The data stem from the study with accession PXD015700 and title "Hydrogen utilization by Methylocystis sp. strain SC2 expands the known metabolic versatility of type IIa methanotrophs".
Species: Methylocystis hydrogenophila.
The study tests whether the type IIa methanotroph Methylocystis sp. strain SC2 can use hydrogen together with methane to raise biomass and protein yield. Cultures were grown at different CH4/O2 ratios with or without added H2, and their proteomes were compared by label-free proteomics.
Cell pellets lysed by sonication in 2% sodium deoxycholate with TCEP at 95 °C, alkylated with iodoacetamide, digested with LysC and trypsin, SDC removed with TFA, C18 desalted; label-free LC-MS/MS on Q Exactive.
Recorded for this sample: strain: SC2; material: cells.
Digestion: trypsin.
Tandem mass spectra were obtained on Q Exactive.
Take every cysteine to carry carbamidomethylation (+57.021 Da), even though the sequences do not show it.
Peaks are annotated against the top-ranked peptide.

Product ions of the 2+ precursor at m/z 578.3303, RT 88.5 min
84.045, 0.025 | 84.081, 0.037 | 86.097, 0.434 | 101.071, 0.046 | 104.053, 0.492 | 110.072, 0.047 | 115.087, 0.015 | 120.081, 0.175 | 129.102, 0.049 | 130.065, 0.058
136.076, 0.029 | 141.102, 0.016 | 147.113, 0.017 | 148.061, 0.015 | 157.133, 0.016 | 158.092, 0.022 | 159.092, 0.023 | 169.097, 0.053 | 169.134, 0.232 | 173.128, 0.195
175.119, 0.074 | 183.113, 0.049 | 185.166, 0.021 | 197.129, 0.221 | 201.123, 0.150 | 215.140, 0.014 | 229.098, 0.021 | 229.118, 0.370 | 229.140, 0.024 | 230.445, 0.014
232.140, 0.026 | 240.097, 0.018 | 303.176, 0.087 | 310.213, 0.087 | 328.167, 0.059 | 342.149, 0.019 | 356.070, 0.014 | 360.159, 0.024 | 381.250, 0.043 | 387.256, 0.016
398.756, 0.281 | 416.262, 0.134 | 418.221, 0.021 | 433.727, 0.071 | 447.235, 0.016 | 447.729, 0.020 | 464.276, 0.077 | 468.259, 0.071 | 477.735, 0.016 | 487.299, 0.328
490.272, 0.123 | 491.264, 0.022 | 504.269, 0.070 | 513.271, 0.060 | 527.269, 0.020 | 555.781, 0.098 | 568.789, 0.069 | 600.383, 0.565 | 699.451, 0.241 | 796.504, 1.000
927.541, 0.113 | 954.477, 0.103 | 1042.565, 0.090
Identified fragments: 796.504: y8; 600.383: y6; 104.053: imm. M; 86.097: imm. L/I; 229.118: b2; 487.299: y5; 398.756: y8(2+); 699.451: y7; 169.134: internal PV-CO; 197.129: internal PV; 201.123: a2; 416.262: y4; 927.541: y9; 1042.565: y10; 303.176: y3; 310.213: internal PVL; 464.276: y9(2+); 175.119: y1; 513.271: y10-NH3(2+); 328.167: internal MPV; 381.250: internal PVLA; 232.140: y2; 360.159: b3; 158.092: y1-NH3; 342.149: b3-H2O
Peptide: LDMPVLAIAGR (prob. 99%)
PTMs: none
Molecular formula: C51H90N14O14S
Bonds covered: 10 of 10
Observed mass: 1154.646 Da
Residues whose order the peaks leave open: none